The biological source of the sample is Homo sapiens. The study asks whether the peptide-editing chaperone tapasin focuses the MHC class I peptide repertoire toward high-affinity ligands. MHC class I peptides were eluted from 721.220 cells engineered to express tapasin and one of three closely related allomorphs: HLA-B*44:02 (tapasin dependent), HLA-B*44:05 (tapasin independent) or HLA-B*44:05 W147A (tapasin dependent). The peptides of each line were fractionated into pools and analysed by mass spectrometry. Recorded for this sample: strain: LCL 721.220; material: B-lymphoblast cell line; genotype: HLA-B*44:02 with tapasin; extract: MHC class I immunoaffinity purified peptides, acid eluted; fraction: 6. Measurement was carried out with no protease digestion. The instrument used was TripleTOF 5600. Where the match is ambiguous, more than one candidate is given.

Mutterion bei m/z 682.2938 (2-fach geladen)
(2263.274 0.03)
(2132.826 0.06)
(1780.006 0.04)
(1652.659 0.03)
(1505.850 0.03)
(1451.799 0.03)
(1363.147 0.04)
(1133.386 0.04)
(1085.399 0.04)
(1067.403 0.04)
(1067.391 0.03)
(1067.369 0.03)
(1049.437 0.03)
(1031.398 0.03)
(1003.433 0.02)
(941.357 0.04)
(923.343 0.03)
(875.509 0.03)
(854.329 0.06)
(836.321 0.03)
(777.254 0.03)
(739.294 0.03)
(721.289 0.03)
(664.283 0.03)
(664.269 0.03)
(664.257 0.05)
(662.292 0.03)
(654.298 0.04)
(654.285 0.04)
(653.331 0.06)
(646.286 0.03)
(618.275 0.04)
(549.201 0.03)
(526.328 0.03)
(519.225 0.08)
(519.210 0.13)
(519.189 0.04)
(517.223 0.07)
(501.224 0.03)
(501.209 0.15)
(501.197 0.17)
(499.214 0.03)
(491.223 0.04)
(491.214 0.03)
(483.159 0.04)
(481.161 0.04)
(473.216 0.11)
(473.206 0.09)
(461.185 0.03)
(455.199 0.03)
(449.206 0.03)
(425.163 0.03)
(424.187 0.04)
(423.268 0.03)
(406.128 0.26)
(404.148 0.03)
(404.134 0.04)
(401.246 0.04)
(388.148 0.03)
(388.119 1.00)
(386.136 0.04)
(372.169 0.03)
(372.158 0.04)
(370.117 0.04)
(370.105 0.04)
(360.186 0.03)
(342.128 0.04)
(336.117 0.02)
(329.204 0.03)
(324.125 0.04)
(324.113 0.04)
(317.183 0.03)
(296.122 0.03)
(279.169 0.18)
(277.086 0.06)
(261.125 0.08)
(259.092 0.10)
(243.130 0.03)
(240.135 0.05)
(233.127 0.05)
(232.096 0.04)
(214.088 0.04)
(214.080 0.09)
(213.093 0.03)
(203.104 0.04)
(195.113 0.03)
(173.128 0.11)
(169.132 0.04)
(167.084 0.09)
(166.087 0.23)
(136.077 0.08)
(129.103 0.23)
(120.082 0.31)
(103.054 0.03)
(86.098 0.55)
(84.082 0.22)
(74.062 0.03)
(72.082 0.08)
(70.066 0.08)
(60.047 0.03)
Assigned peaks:
y1 166.087
y2 279.169
b2 259.092
b3 406.128
b4 519.210
b6 739.294
b7 854.329
b8 941.357
b10 1085.399
y7-18 664.283
b3-64 342.128
b3-18 388.119
b4-18 501.197
b5-64 618.275
b5-18 664.269
b6-18 721.289
b7-18 836.321
b8-18 923.343
b10-18 1067.403
a4 491.214
M(ox)L internal 261.125
EM(ox) internal 277.086
YGD internal 336.117
M(ox)LY internal 424.187
imm L/I 86.098
imm F 120.082
imm Y 136.077
What it could be:
1. EEM(ox)LYGDSGSLF (prob. 99%)
Explained intensity: 51%
Bonds covered: 8 of 11
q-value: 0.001
Protein: Cleavage and polyadenylation specificity factor subunit 1 (CPSF1, Q10570)
Protein's organism: Homo sapiens